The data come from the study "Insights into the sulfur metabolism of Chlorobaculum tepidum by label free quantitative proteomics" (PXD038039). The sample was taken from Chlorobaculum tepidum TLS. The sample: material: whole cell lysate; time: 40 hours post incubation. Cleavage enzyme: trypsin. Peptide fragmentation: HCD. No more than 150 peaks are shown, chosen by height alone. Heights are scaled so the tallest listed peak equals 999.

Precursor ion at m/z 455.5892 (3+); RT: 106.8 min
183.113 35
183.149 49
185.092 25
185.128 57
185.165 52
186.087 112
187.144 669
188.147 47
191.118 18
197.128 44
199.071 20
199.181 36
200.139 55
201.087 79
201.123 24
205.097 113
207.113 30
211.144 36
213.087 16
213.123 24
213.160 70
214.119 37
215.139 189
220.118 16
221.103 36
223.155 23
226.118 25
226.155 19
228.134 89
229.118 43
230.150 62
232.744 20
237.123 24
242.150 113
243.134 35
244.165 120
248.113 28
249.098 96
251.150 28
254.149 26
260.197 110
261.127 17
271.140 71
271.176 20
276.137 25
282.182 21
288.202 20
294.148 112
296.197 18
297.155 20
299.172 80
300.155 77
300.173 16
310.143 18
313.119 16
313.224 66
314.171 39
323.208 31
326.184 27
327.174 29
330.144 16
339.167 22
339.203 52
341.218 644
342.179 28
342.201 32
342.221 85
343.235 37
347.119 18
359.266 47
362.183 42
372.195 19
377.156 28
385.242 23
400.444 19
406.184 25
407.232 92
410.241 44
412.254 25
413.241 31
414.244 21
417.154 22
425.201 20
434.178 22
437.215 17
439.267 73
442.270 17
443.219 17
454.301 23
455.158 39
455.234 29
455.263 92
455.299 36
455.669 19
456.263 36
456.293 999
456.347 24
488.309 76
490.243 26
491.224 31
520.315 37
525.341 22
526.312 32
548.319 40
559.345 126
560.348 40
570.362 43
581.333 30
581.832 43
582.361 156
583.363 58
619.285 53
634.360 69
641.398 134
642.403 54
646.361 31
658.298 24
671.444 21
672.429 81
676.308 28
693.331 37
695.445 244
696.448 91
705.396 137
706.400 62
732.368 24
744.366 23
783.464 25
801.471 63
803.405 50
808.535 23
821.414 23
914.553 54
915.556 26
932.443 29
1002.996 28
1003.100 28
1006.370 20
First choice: GQQHLELAEVIK
ID confidence: high
Could also be: nothing close
PTMs: none
Precursor error: -0.1 ppm
Bond coverage: 9 of 11
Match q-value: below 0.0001
From protein: DUF2971 domain-containing protein (CT1589, Q8KC37)
Position in protein: 192-203
Measured neutral mass: 1363.746 Da
Residues whose order the peaks leave open: G1-Q2, I11-K12
Fragment assignments: 186.09 -> b2; 260.20 -> y2; 359.27 -> y3; 434.18 -> b4-NH3; 488.31 -> y4; 526.31 -> y9++; 559.35 -> y5; 560.35 -> y5 isotope; 581.33 -> y10-H2O++; 581.83 -> y10-NH3++; 672.43 -> y6; 676.31 -> b6-NH3; 693.33 -> b6; 783.46 -> y7-H2O; 801.47 -> y7; 914.55 -> y8; 915.56 -> y8 isotope
Further peaks fit a co-eluting peptide: TLLGALPPK (2+, m/z 455.29): 215.14 -> b2; 244.17 -> y2; 341.22 -> y3; 385.24 -> b4; 454.30 -> y4; 525.34 -> y5; 582.36 -> y6; 695.45 -> y7